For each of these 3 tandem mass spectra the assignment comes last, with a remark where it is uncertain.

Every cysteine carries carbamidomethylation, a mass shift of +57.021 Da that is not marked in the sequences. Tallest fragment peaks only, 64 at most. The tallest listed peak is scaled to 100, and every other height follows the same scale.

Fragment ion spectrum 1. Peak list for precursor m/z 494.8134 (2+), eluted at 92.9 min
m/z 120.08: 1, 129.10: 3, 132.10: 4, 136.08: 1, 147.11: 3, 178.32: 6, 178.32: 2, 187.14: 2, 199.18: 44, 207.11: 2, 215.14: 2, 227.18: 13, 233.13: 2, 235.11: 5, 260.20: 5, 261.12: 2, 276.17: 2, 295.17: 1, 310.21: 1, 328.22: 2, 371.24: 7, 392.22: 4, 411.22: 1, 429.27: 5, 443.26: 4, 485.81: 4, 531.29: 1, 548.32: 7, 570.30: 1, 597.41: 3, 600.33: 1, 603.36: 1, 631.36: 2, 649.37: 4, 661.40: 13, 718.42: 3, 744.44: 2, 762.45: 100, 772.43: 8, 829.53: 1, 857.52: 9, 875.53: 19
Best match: LLTLRPYI
Probability: 75%
Other possibilities: LLTIRPYI [25%]
The I/L forms fit the peaks equally well.
Ions assigned (first sequence):
m/z 120.08: 1 [n/a], 129.10: 3 [n/a], 132.10: 4 [y_1], 136.08: 1 [imm Y], 147.11: 3 [n/a], 178.32: 6 [n/a], 178.32: 2 [n/a], 187.14: 2 [internal LT-CO], 199.18: 44 [a_2], 207.11: 2 [n/a], 215.14: 2 [internal LT], 227.18: 13 [b_2], 233.13: 2 [internal PY-CO], 235.11: 5 [n/a], 260.20: 5 [n/a], 261.12: 2 [internal PY], 276.17: 2 [n/a], 295.17: 1 [y_2], 310.21: 1 [b_3-H2O], 328.22: 2 [b_3], 371.24: 7 [internal TLR], 392.22: 4 [y_3], 411.22: 1 [n/a], 429.27: 5 [b_7++], 443.26: 4 [n/a], 485.81: 4 [p-H2O++], 531.29: 1 [y_4-NH3], 548.32: 7 [y_4], 570.30: 1 [n/a], 597.41: 3 [b_5], 600.33: 1 [n/a], 603.36: 1 [n/a], 631.36: 2 [n/a], 649.37: 4 [n/a], 661.40: 13 [y_5], 718.42: 3 [n/a], 744.44: 2 [y_6-H2O], 762.45: 100 [y_6], 772.43: 8 [n/a], 829.53: 1 [a_7], 857.52: 9 [b_7], 875.53: 19 [y_7]

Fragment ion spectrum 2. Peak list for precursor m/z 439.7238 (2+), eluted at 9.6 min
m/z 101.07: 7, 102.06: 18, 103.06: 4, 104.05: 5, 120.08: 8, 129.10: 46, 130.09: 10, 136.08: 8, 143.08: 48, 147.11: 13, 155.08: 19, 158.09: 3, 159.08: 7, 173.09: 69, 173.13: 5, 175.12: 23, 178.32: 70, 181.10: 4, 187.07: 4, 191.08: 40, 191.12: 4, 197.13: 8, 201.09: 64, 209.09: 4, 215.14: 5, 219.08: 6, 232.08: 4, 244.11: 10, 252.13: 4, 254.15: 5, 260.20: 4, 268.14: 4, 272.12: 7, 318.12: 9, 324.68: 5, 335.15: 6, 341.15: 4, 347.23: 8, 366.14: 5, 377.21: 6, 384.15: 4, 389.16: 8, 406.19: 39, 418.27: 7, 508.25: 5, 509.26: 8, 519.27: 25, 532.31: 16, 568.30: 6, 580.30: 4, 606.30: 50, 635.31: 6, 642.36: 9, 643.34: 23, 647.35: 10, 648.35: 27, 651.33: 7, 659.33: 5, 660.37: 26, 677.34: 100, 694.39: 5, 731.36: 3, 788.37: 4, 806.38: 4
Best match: SMQNASLK
Probability: 65%
Other possibilities: SMQNASIK [35%]
The I/L forms fit the peaks equally well.
Ions assigned (first sequence):
m/z 101.07: 7 [imm Q], 102.06: 18 [n/a], 103.06: 4 [n/a], 104.05: 5 [imm M], 120.08: 8 [n/a], 129.10: 46 [y_1-H2O], 130.09: 10 [y_1-NH3], 136.08: 8 [n/a], 143.08: 48 [n/a], 147.11: 13 [y_1], 155.08: 19 [n/a], 158.09: 3 [n/a], 159.08: 7 [n/a], 173.09: 69 [n/a], 173.13: 5 [n/a], 175.12: 23 [n/a], 178.32: 70 [n/a], 181.10: 4 [n/a], 187.07: 4 [n/a], 191.08: 40 [a_2], 191.12: 4 [n/a], 197.13: 8 [n/a], 201.09: 64 [n/a], 209.09: 4 [n/a], 215.14: 5 [n/a], 219.08: 6 [b_2], 232.08: 4 [n/a], 244.11: 10 [n/a], 252.13: 4 [n/a], 254.15: 5 [n/a], 260.20: 4 [y_2], 268.14: 4 [n/a], 272.12: 7 [n/a], 318.12: 9 [n/a], 324.68: 5 [n/a], 335.15: 6 [n/a], 341.15: 4 [n/a], 347.23: 8 [y_3], 366.14: 5 [n/a], 377.21: 6 [n/a], 384.15: 4 [n/a], 389.16: 8 [n/a], 406.19: 39 [n/a], 418.27: 7 [y_4], 508.25: 5 [n/a], 509.26: 8 [n/a], 519.27: 25 [n/a], 532.31: 16 [y_5], 568.30: 6 [n/a], 580.30: 4 [n/a], 606.30: 50 [n/a], 635.31: 6 [n/a], 642.36: 9 [y_6-H2O], 643.34: 23 [y_6-NH3], 647.35: 10 [n/a], 648.35: 27 [n/a], 651.33: 7 [n/a], 659.33: 5 [n/a], 660.37: 26 [y_6], 677.34: 100 [n/a], 694.39: 5 [n/a], 731.36: 3 [n/a], 788.37: 4 [n/a], 806.38: 4 [n/a]

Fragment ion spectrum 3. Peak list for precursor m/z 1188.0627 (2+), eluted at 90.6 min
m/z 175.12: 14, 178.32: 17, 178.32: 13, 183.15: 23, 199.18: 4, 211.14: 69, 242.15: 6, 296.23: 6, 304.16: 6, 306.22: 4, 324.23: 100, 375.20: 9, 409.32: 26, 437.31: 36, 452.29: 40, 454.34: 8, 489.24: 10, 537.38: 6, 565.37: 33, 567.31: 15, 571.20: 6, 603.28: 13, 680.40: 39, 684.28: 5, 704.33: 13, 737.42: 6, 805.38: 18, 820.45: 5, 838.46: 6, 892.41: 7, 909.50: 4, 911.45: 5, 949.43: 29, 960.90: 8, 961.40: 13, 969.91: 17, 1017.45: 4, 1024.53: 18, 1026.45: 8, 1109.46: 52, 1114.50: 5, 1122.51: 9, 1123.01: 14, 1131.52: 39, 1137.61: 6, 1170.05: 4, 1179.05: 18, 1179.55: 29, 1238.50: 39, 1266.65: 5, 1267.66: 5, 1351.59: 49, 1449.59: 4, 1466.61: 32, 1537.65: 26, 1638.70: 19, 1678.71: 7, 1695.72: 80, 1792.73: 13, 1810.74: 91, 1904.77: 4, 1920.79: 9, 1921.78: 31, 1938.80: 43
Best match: IPLIQN(+0.98)GTADIECGSTTNNAER
Probability: 50%
Other possibilities: IPLIQN(+0.98)GTADLECGSTTNNAER [50%]
The I/L forms fit the peaks equally well.
Ions assigned (first sequence):
m/z 175.12: 14 [y_1], 178.32: 17 [n/a], 178.32: 13 [n/a], 183.15: 23 [a_2], 199.18: 4 [n/a], 211.14: 69 [b_2], 242.15: 6 [internal IQ], 296.23: 6 [a_3], 304.16: 6 [y_2], 306.22: 4 [b_3-H2O], 324.23: 100 [b_3], 375.20: 9 [y_3], 409.32: 26 [a_4], 437.31: 36 [b_4], 452.29: 40 [internal PLIQ], 454.34: 8 [n/a], 489.24: 10 [y_4], 537.38: 6 [a_5], 565.37: 33 [b_5], 567.31: 15 [internal PLIQN(+0.98)], 571.20: 6 [n/a], 603.28: 13 [y_5], 680.40: 39 [b_6], 684.28: 5 [n/a], 704.33: 13 [y_6], 737.42: 6 [b_7], 805.38: 18 [y_7], 820.45: 5 [b_8-H2O], 838.46: 6 [b_8], 892.41: 7 [y_8], 909.50: 4 [b_9], 911.45: 5 [n/a], 949.43: 29 [y_9], 960.90: 8 [y_18-H2O++], 961.40: 13 [y_18-NH3++], 969.91: 17 [y_18++], 1017.45: 4 [y_19-H2O++], 1024.53: 18 [b_10], 1026.45: 8 [y_19++], 1109.46: 52 [y_10], 1114.50: 5 [n/a], 1122.51: 9 [y_21-H2O++], 1123.01: 14 [y_21-NH3++], 1131.52: 39 [y_21++], 1137.61: 6 [b_11], 1170.05: 4 [n/a], 1179.05: 18 [p-H2O++], 1179.55: 29 [p-NH3++], 1238.50: 39 [y_11], 1266.65: 5 [b_12], 1267.66: 5 [b_12 iso1], 1351.59: 49 [y_12], 1449.59: 4 [y_13-NH3], 1466.61: 32 [y_13], 1537.65: 26 [y_14], 1638.70: 19 [y_15], 1678.71: 7 [y_16-NH3], 1695.72: 80 [y_16], 1792.73: 13 [y_17-H2O], 1810.74: 91 [y_17], 1904.77: 4 [n/a], 1920.79: 9 [y_18-H2O], 1921.78: 31 [y_18-NH3], 1938.80: 43 [y_18]

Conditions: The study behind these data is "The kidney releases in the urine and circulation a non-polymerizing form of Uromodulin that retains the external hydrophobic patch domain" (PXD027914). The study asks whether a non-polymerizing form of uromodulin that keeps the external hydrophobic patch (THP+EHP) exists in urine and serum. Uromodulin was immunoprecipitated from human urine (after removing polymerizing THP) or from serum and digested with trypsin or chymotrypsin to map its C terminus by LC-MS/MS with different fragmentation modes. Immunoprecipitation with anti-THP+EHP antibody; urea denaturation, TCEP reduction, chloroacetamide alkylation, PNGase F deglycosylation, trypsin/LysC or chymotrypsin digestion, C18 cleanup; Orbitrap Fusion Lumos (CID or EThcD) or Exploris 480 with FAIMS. Conditions of this sample: organism: Homo sapiens; method: Orbitrap Fusion Lumos, trypsin digest, EThcD. The digest was prepared with trypsin. Fragmentation was carried out by HCD.